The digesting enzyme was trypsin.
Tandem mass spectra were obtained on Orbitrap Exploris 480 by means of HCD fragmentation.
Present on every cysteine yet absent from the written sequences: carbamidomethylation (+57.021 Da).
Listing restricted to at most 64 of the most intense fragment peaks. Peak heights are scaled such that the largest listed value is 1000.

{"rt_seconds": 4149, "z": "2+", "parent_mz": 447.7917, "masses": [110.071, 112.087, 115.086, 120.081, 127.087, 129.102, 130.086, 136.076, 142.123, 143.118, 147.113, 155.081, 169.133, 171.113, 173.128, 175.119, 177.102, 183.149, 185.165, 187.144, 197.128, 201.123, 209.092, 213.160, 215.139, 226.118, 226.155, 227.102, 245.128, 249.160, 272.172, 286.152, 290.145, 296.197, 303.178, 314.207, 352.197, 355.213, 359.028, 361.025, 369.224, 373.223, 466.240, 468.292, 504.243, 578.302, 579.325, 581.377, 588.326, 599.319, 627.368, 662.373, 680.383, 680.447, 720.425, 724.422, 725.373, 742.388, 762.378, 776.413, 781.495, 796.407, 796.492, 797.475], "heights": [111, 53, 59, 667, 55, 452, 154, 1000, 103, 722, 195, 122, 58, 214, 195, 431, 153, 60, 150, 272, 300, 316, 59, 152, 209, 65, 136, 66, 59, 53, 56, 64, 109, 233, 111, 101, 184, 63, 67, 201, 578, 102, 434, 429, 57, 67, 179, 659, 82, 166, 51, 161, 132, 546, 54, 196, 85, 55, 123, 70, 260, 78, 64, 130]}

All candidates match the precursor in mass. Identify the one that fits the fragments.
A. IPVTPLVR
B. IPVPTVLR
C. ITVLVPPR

ITVLVPPR, listed as C.

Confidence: secure, 99%
Ion assignments:
112.087,immonium R-NH3
175.119,y_1
187.144,a_2
197.128,b_2-H2O
215.139,b_2
272.172,y_2
296.197,b_3-H2O
314.207,b_3
352.197,y_3-NH3
369.224,y_3
468.292,y_4
581.377,y_5
680.447,y_6
781.495,y_7